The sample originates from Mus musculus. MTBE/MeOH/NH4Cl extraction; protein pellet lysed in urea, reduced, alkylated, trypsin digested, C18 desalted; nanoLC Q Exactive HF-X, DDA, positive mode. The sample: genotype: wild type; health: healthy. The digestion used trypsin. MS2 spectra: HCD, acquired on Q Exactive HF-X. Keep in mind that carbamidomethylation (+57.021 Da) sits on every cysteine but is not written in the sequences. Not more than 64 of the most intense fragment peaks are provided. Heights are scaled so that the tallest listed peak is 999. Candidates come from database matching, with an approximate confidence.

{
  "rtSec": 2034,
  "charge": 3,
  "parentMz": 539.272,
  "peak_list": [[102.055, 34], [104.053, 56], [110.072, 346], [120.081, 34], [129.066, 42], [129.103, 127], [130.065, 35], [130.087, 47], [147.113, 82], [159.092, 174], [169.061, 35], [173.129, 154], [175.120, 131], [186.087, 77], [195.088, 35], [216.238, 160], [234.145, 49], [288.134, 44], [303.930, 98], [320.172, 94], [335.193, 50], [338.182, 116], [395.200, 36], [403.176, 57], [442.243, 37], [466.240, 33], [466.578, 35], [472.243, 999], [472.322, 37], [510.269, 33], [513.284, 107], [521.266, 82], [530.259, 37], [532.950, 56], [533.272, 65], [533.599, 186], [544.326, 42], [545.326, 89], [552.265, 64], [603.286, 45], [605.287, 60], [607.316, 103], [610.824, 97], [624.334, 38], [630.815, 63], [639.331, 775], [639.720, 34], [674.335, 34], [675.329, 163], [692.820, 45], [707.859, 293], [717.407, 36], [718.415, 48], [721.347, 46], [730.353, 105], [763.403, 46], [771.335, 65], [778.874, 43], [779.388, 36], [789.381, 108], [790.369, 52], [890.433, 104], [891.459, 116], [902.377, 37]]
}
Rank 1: RMDSIAGSERPGPSR (confidence 99%)
Mods: none
Elemental formula: C64H110N24O23S
Monoisotopic mass: 1614.7896 Da
Explained intensity: 16%
Precursor neutral mass: 1614.794 Da
Stretches of unproven order: M2-D3, S4-I5, G7-E9, P11-S14
Peak identities: y1 at 175.120; y5 at 513.284; y6^2 at 335.193; y12^2 at 607.316; y14^2 at 730.353; b3 at 403.176; b5 at 603.286; b6 at 674.335; b10^2 at 552.265; b14^2 at 721.347; precursor-H2O^3 at 533.272; precursor-NH3^3 at 533.599; imm(E) at 102.055; imm(M) at 104.053